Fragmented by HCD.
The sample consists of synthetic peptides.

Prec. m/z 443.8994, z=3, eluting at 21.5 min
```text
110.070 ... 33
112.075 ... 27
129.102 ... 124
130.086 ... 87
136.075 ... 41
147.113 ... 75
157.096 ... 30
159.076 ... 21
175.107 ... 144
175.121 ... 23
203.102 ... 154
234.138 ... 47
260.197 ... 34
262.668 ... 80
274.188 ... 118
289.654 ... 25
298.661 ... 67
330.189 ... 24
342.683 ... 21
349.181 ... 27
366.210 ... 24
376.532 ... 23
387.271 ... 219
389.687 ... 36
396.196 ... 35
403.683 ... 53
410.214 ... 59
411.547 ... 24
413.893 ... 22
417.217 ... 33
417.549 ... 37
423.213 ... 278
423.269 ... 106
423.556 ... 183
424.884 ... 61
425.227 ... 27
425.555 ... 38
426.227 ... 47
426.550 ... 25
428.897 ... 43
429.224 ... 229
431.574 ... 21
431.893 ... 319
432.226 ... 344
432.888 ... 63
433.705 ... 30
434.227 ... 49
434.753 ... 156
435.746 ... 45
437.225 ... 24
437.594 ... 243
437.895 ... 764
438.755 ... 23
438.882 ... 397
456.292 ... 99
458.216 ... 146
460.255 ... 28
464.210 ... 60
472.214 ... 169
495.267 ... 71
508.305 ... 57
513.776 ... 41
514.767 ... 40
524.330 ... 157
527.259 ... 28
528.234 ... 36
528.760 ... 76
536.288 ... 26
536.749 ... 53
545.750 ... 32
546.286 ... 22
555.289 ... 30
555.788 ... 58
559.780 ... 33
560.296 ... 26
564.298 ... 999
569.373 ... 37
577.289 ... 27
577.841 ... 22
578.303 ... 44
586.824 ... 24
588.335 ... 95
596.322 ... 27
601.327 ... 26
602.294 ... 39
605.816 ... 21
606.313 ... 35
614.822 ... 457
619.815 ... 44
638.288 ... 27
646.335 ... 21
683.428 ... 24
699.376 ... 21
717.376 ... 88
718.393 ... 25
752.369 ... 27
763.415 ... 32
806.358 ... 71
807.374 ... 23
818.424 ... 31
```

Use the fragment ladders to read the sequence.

For precursor m/z 443.8994 and charge 3+: neutral mass 1328.676 Da.

y ladder from the C-terminus, baseline water + proton = 19.018:
y1 175.121: +156.103 = R
y2 274.188: +99.067 = V
y3 387.271: +113.083 = L/I
y4 524.330: +137.059 = H
Subtract the last y ion from the whole peptide (MH+): 805.35 = a stretch of undetermined residues

b series (read from the N-terminus; start 1.007, a proton):
b2 203.102: +202.095 = a gap, perhaps A + M, or T + T
b4 460.255: +257.153 = a gap, perhaps E + K, or R + T
b5 646.335: +186.080 = W
b6 806.358: +160.023 = C(+57.02)

Partial sequence: [202.095 Da][257.153 Da]WC[Carbamidomethyl]HLVR. L is written for L/I.

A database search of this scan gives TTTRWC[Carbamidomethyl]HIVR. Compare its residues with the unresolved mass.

The gap of 202.095 is TT, calculated 202.095.
The gap of 257.153 is TR, calculated 257.149.
Its calculated mass is 1328.677 Da, and the precursor gives 1328.676.

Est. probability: 99%
Assignments: H immonium 110.070, a2 175.107, y1 175.121, b2 203.102, y4(2+) 262.668, y2 274.188, y5(2+) 342.683, y8(3+) 376.532, y3 387.271, b6(2+) 403.683, y9(3+) 410.214, precursor-18(3+) 437.895, b4 460.255, b7(2+) 472.214, y7(2+) 513.776, y4 524.330, b8(2+) 528.760, y8-18(2+) 555.289, y8-17(2+) 555.788, y8(2+) 564.298, y9-18(2+) 605.816, y9-17(2+) 606.313, y9(2+) 614.822, b5 646.335, b6 806.358